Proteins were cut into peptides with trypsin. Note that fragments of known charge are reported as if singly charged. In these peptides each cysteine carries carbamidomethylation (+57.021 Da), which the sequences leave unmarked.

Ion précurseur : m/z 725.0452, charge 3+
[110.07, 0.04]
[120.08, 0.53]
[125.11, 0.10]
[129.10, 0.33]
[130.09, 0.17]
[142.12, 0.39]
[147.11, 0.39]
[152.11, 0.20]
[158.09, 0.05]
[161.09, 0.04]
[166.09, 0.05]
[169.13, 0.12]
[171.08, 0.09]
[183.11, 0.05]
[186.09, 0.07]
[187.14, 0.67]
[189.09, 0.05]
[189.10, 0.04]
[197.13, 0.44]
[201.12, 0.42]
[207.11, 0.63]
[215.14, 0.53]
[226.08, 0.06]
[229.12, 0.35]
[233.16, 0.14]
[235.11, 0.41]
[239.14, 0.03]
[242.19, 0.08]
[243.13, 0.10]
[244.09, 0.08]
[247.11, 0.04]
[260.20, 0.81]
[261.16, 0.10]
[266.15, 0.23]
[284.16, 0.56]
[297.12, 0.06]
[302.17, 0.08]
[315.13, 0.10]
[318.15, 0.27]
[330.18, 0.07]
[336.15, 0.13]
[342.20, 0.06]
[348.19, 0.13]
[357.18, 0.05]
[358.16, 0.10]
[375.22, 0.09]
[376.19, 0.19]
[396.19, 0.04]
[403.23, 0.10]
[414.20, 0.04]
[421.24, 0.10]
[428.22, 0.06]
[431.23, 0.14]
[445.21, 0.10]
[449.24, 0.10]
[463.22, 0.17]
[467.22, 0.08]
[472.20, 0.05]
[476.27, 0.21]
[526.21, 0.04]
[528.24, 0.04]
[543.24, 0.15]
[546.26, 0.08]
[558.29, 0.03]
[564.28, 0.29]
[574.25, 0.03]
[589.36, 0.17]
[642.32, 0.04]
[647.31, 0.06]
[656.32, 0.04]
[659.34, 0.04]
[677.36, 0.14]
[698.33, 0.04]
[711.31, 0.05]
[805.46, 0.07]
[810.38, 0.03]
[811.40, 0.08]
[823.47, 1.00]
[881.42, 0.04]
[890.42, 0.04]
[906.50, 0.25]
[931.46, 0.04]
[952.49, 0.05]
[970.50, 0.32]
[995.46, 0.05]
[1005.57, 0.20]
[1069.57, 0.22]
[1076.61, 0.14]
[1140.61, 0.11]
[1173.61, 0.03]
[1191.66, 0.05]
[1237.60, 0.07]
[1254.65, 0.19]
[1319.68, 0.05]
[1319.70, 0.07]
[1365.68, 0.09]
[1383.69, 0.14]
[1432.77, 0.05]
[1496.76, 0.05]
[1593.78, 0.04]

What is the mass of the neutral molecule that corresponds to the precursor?
Neutral mass: 2172.114 Da; formula: (m/z − 1.00728) × 3.

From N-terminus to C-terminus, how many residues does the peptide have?
A total of 19 residues.

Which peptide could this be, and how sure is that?
LTSFLDLENAVM[Oxidation]PHLTDLK, probability 0.99

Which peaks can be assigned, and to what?
Imm-H 110.07
Imm-F 120.08
y1-18 129.10
y1-17 130.09
y1 147.11
NA-28 internal 158.09
TS-28 internal 161.09
TS-18 internal 171.08
NA internal 186.09
a2 187.14
TS internal 189.09
b2-18 197.13
LD-28 internal 201.12
SF-28 internal 207.11
b2 215.14
EN-18 internal 226.08
LD internal 229.12
FL-28 internal 233.16
SF internal 235.11
y2-18 242.19
LE internal 243.13
EN internal 244.09
VM[Oxidation] internal 247.11
y2 260.20
FL internal 261.16
b3-18 284.16
ENA-18 internal 297.12
b3 302.17
ENA internal 315.13
AVM[Oxidation] internal 318.15
SFL-18 internal 330.18
TSF internal 336.15
LDL internal 342.20
SFL internal 348.19
LEN internal 357.18
DLE internal 358.16
y3 375.22
FLD internal 376.19
y7-18^2+ 403.23
ENAV internal 414.20
a4 421.24
LENA internal 428.22
b4-18 431.23
b4 449.24
SFLD internal 463.22
HLTD internal 467.22
y4 476.27
PHLTD internal 564.28
y5 589.36
b6-18 659.34
PHLTDL internal 677.36
y7-18 805.46
y7 823.47
y8-64 906.50
y8-18 952.49
y8 970.50
y9-64 1005.57
y9 1069.57
y10-64 1076.61
y10 1140.61
y11 1254.65
y12-64 1319.70
y12-18 1365.68
y12 1383.69
y13-64 1432.77
y13 1496.76
y14-18 1593.78

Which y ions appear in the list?
y1, y2, y3, y4, y5, y7, y8, y9, y10, y11, y12 and y13.